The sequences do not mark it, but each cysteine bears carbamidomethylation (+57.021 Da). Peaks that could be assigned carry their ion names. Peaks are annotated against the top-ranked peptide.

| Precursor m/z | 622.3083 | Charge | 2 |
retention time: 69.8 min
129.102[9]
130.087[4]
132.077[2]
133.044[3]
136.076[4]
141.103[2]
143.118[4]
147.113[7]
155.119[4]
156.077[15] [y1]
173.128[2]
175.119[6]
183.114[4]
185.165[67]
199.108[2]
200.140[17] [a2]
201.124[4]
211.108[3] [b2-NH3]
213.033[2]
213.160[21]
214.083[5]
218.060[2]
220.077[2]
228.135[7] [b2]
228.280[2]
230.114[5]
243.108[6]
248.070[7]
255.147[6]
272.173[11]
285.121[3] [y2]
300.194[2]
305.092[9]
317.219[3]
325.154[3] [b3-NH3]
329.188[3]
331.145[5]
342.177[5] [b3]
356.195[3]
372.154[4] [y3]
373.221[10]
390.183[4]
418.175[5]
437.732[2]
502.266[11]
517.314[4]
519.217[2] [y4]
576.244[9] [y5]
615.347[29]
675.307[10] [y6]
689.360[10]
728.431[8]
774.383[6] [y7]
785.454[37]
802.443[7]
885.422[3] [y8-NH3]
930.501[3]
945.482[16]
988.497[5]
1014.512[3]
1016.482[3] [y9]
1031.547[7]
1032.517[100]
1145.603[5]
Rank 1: NLNQVVGFSEH
Probability correct: 0.99
Other contenders: none close
Modifications: none | Molecular formula: C54H82N16O18 | Intensity explained: 16% | Neutral mass: 1242.602 Da

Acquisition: The sample was sourced from Bombyx mori. The sample: material: whole animal; time: pupa, day 3 post-pupation; stage: pupa. For digestion, trypsin was used. Instrument: Orbitrap Exploris 480 (fragmentation by HCD).